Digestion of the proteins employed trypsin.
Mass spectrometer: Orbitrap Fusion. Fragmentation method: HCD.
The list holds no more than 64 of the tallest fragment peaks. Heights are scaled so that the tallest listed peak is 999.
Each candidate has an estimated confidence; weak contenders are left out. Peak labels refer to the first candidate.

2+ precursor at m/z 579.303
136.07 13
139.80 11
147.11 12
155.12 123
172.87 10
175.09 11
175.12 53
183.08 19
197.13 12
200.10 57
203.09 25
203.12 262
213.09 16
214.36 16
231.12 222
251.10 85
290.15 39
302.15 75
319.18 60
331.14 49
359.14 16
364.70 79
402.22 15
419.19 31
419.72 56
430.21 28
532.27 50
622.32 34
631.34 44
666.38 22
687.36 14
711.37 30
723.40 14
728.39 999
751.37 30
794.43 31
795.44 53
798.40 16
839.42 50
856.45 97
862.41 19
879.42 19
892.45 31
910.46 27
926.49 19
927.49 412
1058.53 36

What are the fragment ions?
175.09 [internal-MA-CO], 175.12 [y1], 197.13 [internal-PV], 200.10 [internal-AQ], 203.09 [internal-MA], 203.12 [a2], 231.12 [b2], 290.15 [y2], 302.15 [b3], 331.14 [internal-MAQ], 364.70 [y6^2], 402.22 [a4], 419.19 [y3], 419.72 [y7-H2O^2], 430.21 [b4], 532.27 [y4], 631.34 [y5], 711.37 [y6-NH3], 728.39 [y6], 839.42 [y7-NH3], 856.45 [y7], 910.46 [y8-NH3], 927.49 [y8], 1058.53 [y9]

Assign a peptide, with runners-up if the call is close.
VMAQPVIEDR
ID confidence: 0.99

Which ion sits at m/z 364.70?
Peak at m/z 364.70, assigned y6^2: the last 6 residues (PVIEDR), charge 2+.

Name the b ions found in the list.
b2, b3 and b4.